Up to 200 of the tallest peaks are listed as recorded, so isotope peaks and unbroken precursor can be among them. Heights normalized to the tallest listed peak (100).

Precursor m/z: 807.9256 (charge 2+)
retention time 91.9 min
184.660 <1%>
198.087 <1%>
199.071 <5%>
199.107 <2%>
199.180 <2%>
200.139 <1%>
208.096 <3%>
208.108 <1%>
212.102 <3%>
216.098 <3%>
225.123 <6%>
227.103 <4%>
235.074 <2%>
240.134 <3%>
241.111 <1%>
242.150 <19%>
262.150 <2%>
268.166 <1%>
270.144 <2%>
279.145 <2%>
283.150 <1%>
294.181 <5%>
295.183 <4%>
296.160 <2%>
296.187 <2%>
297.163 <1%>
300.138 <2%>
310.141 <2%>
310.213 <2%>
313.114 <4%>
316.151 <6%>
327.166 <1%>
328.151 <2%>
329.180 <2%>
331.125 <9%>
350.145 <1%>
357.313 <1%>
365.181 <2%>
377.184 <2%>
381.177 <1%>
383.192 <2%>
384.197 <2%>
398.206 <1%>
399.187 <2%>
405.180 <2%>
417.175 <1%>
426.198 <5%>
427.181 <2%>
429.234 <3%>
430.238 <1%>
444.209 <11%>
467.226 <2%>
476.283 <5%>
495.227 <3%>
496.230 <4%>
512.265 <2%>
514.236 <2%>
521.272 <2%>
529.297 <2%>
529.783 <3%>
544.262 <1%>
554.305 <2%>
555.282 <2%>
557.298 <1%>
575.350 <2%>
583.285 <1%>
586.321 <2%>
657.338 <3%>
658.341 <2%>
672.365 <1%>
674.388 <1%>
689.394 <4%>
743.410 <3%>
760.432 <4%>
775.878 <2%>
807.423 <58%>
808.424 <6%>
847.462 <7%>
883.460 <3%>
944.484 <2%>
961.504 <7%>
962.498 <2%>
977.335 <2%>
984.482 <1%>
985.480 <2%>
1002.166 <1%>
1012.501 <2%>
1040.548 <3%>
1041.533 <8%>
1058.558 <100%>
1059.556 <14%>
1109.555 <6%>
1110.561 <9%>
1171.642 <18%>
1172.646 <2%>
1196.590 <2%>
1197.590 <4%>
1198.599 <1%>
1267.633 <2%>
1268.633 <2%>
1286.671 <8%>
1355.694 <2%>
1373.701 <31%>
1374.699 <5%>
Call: IQSDLPNSANVTLSR (confident)
Monoisotopic mass: 1613.8373 Da
Intensity explained: 60%
Bond coverage: 11 of 14
From protein: Peptidyl-prolyl cis-trans isomerase, PpiC-type (CT0203, Q8KFW7)
Protein's organism: Chlorobaculum tepidum
Order not fixed by the main ion series: I1-Q2, T12-L13, S14-R15
Peak identities: y2 262.150; y4 476.283; y5 575.350; y6 689.394; y7 760.432; y8 847.462; y9 961.504; y10 1058.558; y10++ 529.783; y11 1171.642; y11++ 586.321; y12 1286.671; y13 1373.701; b2 242.150; b3 329.180; b4 444.209; b5 557.298; y6-NH3 672.365; y7-NH3 743.410; y9-NH3 944.484; y10-H2O 1040.548; y10-NH3 1041.533; y10-NH3++ 521.272; y13-H2O 1355.694; b2-NH3 225.123; b4-H2O 426.198; b4-NH3 427.181; a5 529.297; QS-H2O internal 198.087; PN internal 212.102; QS internal 216.098; QSD-H2O internal 313.114; SDL internal 316.151; QSD internal 331.125; PNSANV internal 583.285; y10 M+1 1059.556; y11 M+1 1172.646; y13 M+1 1374.699

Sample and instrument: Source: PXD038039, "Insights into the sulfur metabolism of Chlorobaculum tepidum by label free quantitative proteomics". The biological source of the sample is Chlorobaculum tepidum TLS. Digest: trypsin. The spectra were recorded with HCD fragmentation.